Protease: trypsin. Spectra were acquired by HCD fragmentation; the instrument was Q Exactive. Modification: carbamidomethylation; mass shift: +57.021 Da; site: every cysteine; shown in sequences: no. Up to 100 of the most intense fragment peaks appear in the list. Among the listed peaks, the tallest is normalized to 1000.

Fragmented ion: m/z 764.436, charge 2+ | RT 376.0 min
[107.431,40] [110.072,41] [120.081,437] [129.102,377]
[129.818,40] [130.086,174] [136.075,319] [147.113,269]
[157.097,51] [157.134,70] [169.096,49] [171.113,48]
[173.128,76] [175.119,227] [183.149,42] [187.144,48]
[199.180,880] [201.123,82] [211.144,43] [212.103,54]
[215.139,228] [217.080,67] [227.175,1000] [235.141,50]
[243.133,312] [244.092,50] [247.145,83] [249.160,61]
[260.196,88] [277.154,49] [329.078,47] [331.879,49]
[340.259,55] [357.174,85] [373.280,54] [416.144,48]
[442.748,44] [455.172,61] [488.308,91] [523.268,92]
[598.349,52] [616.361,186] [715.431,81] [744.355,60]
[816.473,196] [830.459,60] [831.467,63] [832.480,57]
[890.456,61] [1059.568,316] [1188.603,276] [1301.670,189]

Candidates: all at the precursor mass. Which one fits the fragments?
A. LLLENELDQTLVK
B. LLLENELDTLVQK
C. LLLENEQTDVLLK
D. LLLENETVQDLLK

Candidate D. b and y ions with a match: 7 for A, 7 for B, 9 for C and 12 for D.

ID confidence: firm, 99%
Assignments: y1+ at 147.113 | y2+ at 260.196 | y3+ at 373.280 | y4+ at 488.308 | y5+ at 616.361 | y6+ at 715.431 | y7+ at 816.473 | y9+ at 1059.568 | y10+ at 1188.603 | y11+ at 1301.670 | b2+ at 227.175 | b3+ at 340.259 | y1-H2O+ at 129.102 | y1-NH3+ at 130.086 | y5-H2O+ at 598.349 | a2+ at 199.180 | internal-TV-CO at 173.128 | internal-TV at 201.123 | internal-LE-CO at 215.139 | internal-LE at 243.133 | internal-EN at 244.092 | internal-LEN at 357.174